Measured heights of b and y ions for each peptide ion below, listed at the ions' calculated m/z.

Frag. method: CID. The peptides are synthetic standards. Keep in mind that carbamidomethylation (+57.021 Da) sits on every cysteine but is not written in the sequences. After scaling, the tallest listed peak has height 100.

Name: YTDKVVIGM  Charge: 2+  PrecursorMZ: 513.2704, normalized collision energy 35
• 819.461 — 100 <b7>;
• 761.423 — 63 <y7>;
• 706.377 — 56 <b6>;
• 207.080 — 48 <y2>;
• 320.164 — 29 <y3>;
• 876.483 — 27 <b8>;
• 265.118 — 25 <b2>;
• 607.309 — 9 <b5>;
• 438.745 — 9 <b8^2>;
• 419.232 — 7 <y4>;
• 862.470 — 7 <y8>;
• 150.058 — 6 <y1>;
• 646.396 — 4 <y6>;
• 410.234 — 4 <b7^2>;
• 380.145 — 3 <b3>;
• 431.739 — 2 <y8^2>;
• 381.215 — 1 <y7^2>;
• 518.301 — 1 <y5>;
• 508.240 — 1 <b4>;
• 304.158 — 1 <b5^2>;
• 323.701 — 1 <y6^2>

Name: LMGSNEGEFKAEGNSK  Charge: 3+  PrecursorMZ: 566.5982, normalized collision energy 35
• 727.331 — 100 <y14^2>;
• 792.852 — 21 <y15^2>;
• 245.132 — 6 <b2>;
• 698.821 — 4 <y13^2>;
• 655.305 — 3 <y12^2>;
• 534.252 — 3 <y5>;
• 440.730 — 2 <y8^2>;
• 605.289 — 1 <y6>;
• 598.283 — 1 <y11^2>;
• 776.341 — 1 <b15^2>;
• 505.251 — 1 <y9^2>;
• 405.209 — 1 <y4>;
• 818.335 — 1 <b8>;
• 389.185 — 1 <b4>;
• 880.452 — 1 <y8>;
• 302.153 — 1 <b3>;
• 732.825 — 1 <b14^2>;
• 647.293 — 1 <b12^2>;
• 547.253 — 1 <b10^2>;
• 303.148 — 1 <y6^2>;
• 367.196 — 1 <y7^2>;
• 632.271 — 1 <b6>;
• 733.384 — 1 <y7>;
• 1066.516 — 1 <y10>;
• 503.228 — 1 <b5>;
• 689.292 — 1 <b7>;
• 965.403 — 1 <b9>;
• 675.803 — 1 <b13^2>;
• 234.145 — 1 <y2>;
• 348.188 — 1 <y3>;
• 203.108 — 1 <y4^2>;
• 1009.495 — 1 <y9>;
• 1093.498 — 1 <b10>;
• 1309.602 — 1 <y12>;
• 1396.634 — 1 <y13>

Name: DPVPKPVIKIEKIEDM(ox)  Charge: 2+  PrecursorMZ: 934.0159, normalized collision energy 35
• 876.502 — 100 <y15^2>;
• 778.442 — 33 <y13^2>;
• 793.979 — 22 <b14^2>;
• 851.493 — 18 <b15^2>;
• 827.976 — 6 <y14^2>;
• 1330.729 — 5 <y11>;
• 893.428 — 3 <y7>;
• 665.868 — 2 <y11^2>;
• 729.458 — 2 <b13^2>;
• 729.915 — 2 <y12^2>;
• 780.344 — 2 <y6>;
• 651.302 — 2 <y5>;
• 1555.876 — 2 <y13>;
• 1021.523 — 1 <y8>;
• 1344.825 — 1 <b12>;
• 672.916 — 1 <b12^2>;
• 1216.730 — 1 <b11>;
• 1134.608 — 1 <y9>;
• 523.207 — 1 <y4>;
• 846.508 — 1 <b8>;
• 1458.824 — 1 <y12>;
• 634.356 — 1 <b6>;
• 1087.687 — 1 <b10>;
• 1457.909 — 1 <b13>;
• 733.424 — 1 <b7>;
• 410.123 — 1 <y3>;
• 312.155 — 1 <b3>;
• 974.603 — 1 <b9>;
• 1233.676 — 1 <y10>;
• 537.303 — 1 <b5>;
• 1586.952 — 1 <b14>;
• 281.080 — 1 <y2>;
• 409.208 — 1 <b4>;
• 617.342 — 1 <y10^2>;
• 511.265 — 1 <y8^2>;
• 1701.979 — 1 <b15>;
• 1654.945 — 1 <y14>;
• 544.347 — 1 <b10^2>

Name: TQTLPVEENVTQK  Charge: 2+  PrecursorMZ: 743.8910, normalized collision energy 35
• 1043.537 — 100 <y9>;
• 1257.668 — 15 <y11>;
• 444.245 — 10 <b4>;
• 1156.621 — 8 <y10>;
• 847.416 — 5 <y7>;
• 331.161 — 5 <b3>;
• 230.114 — 4 <b2>;
• 522.272 — 4 <y9^2>;
• 718.373 — 4 <y6>;
• 376.219 — 3 <y3>;
• 1111.563 — 3 <b10>;
• 589.330 — 3 <y5>;
• 640.366 — 2 <b6>;
• 578.814 — 2 <y10^2>;
• 1340.669 — 2 <b12>;
• 946.484 — 2 <y8>;
• 898.452 — 1 <b8>;
• 629.338 — 1 <y11^2>;
• 769.409 — 1 <b7>;
• 475.287 — 1 <y4>;
• 1212.611 — 1 <b11>;
• 693.367 — 1 <y12^2>;
• 1012.495 — 1 <b9>;
• 541.298 — 1 <b5>;
• 275.171 — 1 <y2>;
• 424.211 — 1 <y7^2>

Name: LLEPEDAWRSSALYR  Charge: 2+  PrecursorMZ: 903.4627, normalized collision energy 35
• 555.296 — 100 <y9^2>;
• 555.783 — 100 <b9^2>;
• 725.857 — 80 <y12^2>;
• 612.810 — 28 <y10^2>;
• 696.367 — 19 <y6>;
• 1110.558 — 11 <b9>;
• 1109.585 — 8 <y9>;
• 697.340 — 8 <b6>;
• 1631.806 — 8 <b14>;
• 790.379 — 7 <y13^2>;
• 609.336 — 5 <y5>;
• 1468.743 — 3 <b13>;
• 678.333 — 3 <b12^2>;
• 453.271 — 3 <b4>;
• 522.303 — 3 <y4>;
• 1224.612 — 2 <y10>;
• 338.182 — 2 <y2>;
• 519.778 — 2 <y8^2>;
• 846.921 — 2 <y14^2>;
• 1355.659 — 2 <b12>;
• 451.266 — 2 <y3>;
• 954.457 — 2 <b8>;
• 1197.590 — 1 <b10>;
• 852.469 — 1 <y7>;
• 1284.622 — 1 <b11>;
• 356.218 — 1 <b3>;
• 599.299 — 1 <b10^2>;
• 677.331 — 1 <y11^2>;
• 1038.548 — 1 <y8>;
• 768.377 — 1 <b7>;
• 1450.707 — 1 <y12>;
• 582.313 — 1 <b5>;
• 426.738 — 1 <y7^2>;
• 816.407 — 1 <b14^2>;
• 734.875 — 1 <b13^2>;
• 1353.655 — 1 <y11>;
• 1692.834 — 1 <y14>;
• 1579.750 — 1 <y13>

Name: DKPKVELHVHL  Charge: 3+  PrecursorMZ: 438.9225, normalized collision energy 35
• 536.319 — 100 <y9^2>;
• 309.690 — 20 <y5^2>;
• 592.333 — 20 <b10^2>;
• 423.745 — 12 <y7^2>;
• 269.161 — 10 <y2>;
• 253.148 — 9 <y4^2>;
• 523.803 — 9 <b9^2>;
• 505.288 — 8 <y4>;
• 846.483 — 7 <y7>;
• 368.229 — 7 <y3>;
• 618.372 — 6 <y5>;
• 487.793 — 6 <y8^2>;
• 374.211 — 6 <y6^2>;
• 747.415 — 5 <y6>;
• 697.388 — 5 <b6>;
• 474.269 — 5 <b8^2>;
• 244.129 — 5 <b2>;
• 132.102 — 4 <y1>;
• 405.740 — 3 <b7^2>;
• 469.277 — 2 <b4>;
• 568.345 — 2 <b5>;
• 349.198 — 2 <b6^2>;
• 284.676 — 2 <b5^2>;
• 341.182 — 1 <b3>;
• 235.142 — 1 <b4^2>;
• 600.367 — 1 <y10^2>;
• 1046.599 — 1 <b9>;
• 810.472 — 1 <b7>;
• 974.578 — 1 <y8>;
• 171.095 — 1 <b3^2>;
• 947.531 — 1 <b8>;
• 1071.631 — 1 <y9>;
• 135.084 — 1 <y2^2>

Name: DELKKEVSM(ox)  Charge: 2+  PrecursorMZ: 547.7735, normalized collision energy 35
• 425.739 — 100 <y7^2>;
• 481.196 — 49 <y4>;
• 490.260 — 42 <y8^2>;
• 609.291 — 34 <y5>;
• 737.386 — 33 <y6>;
• 245.077 — 26 <b2>;
• 842.462 — 24 <b7>;
• 929.494 — 21 <b8>;
• 253.085 — 20 <y2>;
• 465.251 — 13 <b8^2>;
• 850.470 — 13 <y7>;
• 166.053 — 11 <y1>;
• 486.256 — 10 <b4>;
• 743.393 — 9 <b6>;
• 358.161 — 6 <b3>;
• 614.351 — 5 <b5>;
• 369.197 — 4 <y6^2>;
• 352.154 — 4 <y3>;
• 421.735 — 2 <b7^2>;
• 305.149 — 1 <y5^2>;
• 372.200 — 1 <b6^2>;
• 307.679 — 1 <b5^2>

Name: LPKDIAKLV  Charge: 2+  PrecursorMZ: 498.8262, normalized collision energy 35
• 440.287 — 100 <b8^2>;
• 442.284 — 85 <y8^2>;
• 393.758 — 64 <y7^2>;
• 383.745 — 45 <b7^2>;
• 766.482 — 40 <b7>;
• 231.170 — 17 <y2>;
• 658.413 — 17 <y6>;
• 638.387 — 15 <b6>;
• 786.508 — 14 <y7>;
• 454.266 — 9 <b4>;
• 543.386 — 8 <y5>;
• 567.350 — 7 <b5>;
• 211.144 — 6 <b2>;
• 339.239 — 6 <b3>;
• 430.302 — 6 <y4>;
• 359.265 — 5 <y3>;
• 883.561 — 5 <y8>;
• 879.566 — 3 <b8>;
• 272.197 — 1 <y5^2>;
• 284.179 — 1 <b5^2>;
• 319.697 — 1 <b6^2>

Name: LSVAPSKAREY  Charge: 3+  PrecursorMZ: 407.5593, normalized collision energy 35
• 510.777 — 100 <y9^2>;
• 554.293 — 47 <y10^2>;
• 461.243 — 13 <y8^2>;
• 201.123 — 11 <b2>;
• 425.725 — 9 <y7^2>;
• 371.229 — 4 <b4>;
• 520.298 — 2 <b10^2>;
• 182.081 — 1 <y1>;
• 538.262 — 1 <y4>;
• 333.682 — 1 <y5^2>;
• 850.442 — 1 <y7>;
• 300.192 — 1 <b3>;
• 377.198 — 1 <y6^2>;
• 342.208 — 1 <b7^2>;
• 666.357 — 1 <y5>;
• 311.124 — 1 <y2>;
• 467.225 — 1 <y3>;
• 753.389 — 1 <y6>;
• 921.479 — 1 <y8>;
• 377.727 — 1 <b8^2>;
• 683.409 — 1 <b7>;
• 269.635 — 1 <y4^2>;
• 468.282 — 1 <b5>;
• 754.446 — 1 <b8>

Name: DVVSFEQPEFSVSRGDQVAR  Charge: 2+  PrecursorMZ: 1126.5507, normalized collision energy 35
• 1069.037 — 100 <y19^2>;
• 1779.818 — 41 <b16>;
• 473.283 — 31 <y4>;
• 788.397 — 18 <y14^2>;
• 1019.503 — 14 <y18^2>;
• 1664.792 — 11 <b15>;
• 1221.633 — 10 <y11>;
• 724.368 — 9 <y13^2>;
• 645.331 — 9 <y6>;
• 969.969 — 7 <y17^2>;
• 1039.495 — 6 <b19^2>;
• 1447.729 — 6 <y13>;
• 611.320 — 5 <y11^2>;
• 1074.565 — 5 <y10>;
• 926.453 — 4 <y16^2>;
• 805.373 — 4 <b7>;
• 852.919 — 4 <y15^2>;
• 1607.770 — 4 <b14>;
• 888.465 — 4 <y8>;
• 890.413 — 3 <b16^2>;
• 987.533 — 3 <y9>;
• 677.314 — 2 <b6>;
• 588.310 — 2 <y5>;
• 401.203 — 2 <b4>;
• 1907.877 — 2 <b17>;
• 1031.468 — 2 <b9>;
• 801.433 — 2 <y7>;
• 548.271 — 2 <b5>;
• 1704.830 — 1 <y15>;
• 1350.676 — 1 <y12>;
• 954.442 — 1 <b17^2>;
• 1851.898 — 1 <y16>;
• 1178.536 — 1 <b10>;
• 1265.568 — 1 <b11>;
• 314.171 — 1 <b3>;
• 1575.787 — 1 <y14>;
• 1451.669 — 1 <b13>;
• 1938.930 — 1 <y17>

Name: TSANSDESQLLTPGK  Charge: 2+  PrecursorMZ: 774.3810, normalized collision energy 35
• 402.235 — 100 <y4>;
• 301.187 — 91 <y3>;
• 1247.575 — 86 <b12>;
• 1146.527 — 76 <b11>;
• 756.461 — 26 <y7>;
• 843.493 — 16 <y8>;
• 515.319 — 16 <y5>;
• 680.341 — 13 <y13^2>;
• 1033.443 — 13 <b10>;
• 1087.563 — 12 <y10>;
• 628.403 — 12 <y6>;
• 972.536 — 12 <y9>;
• 1174.595 — 12 <y11>;
• 1288.638 — 8 <y12>;
• 920.359 — 5 <b9>;
• 705.269 — 5 <b7>;
• 576.226 — 5 <b6>;
• 461.199 — 3 <b5>;
• 374.167 — 3 <b4>;
• 723.857 — 2 <y14^2>;
• 644.823 — 2 <y12^2>;
• 1401.649 — 2 <b14>;
• 1359.675 — 2 <y13>;
• 792.301 — 1 <b8>;
• 1344.628 — 1 <b13>;
• 587.801 — 1 <y11^2>;
• 260.124 — 1 <b3>;
• 1446.707 — 1 <y14>;
• 544.285 — 1 <y10^2>

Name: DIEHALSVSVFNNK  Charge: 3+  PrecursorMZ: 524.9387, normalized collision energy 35
• 708.367 — 100 <y6>;
• 476.740 — 81 <b9^2>;
• 621.336 — 67 <y5>;
• 354.687 — 64 <y6^2>;
• 433.224 — 43 <b8^2>;
• 375.199 — 40 <y3>;
• 865.441 — 35 <b8>;
• 599.809 — 30 <b11^2>;
• 261.156 — 27 <y2>;
• 672.849 — 24 <y12^2>;
• 766.373 — 23 <b7>;
• 311.171 — 21 <y5^2>;
• 679.341 — 20 <b6>;
• 447.738 — 20 <y8^2>;
• 504.280 — 19 <y9^2>;
• 404.222 — 18 <y7^2>;
• 952.473 — 18 <b9>;
• 358.161 — 7 <b3>;
• 383.690 — 7 <b7^2>;
• 340.174 — 5 <b6^2>;
• 894.468 — 5 <y8>;
• 807.436 — 4 <y7>;
• 656.830 — 4 <b12^2>;
• 229.118 — 3 <b2>;
• 1051.542 — 3 <b10>;
• 566.257 — 2 <b5>;
• 713.852 — 2 <b13^2>;
• 522.267 — 2 <y4>;
• 729.391 — 1 <y13^2>;
• 608.328 — 1 <y11^2>;
• 526.275 — 1 <b10^2>;
• 188.103 — 1 <y3^2>;
• 1312.653 — 1 <b12>;
• 539.798 — 1 <y10^2>;
• 248.114 — 1 <b4^2>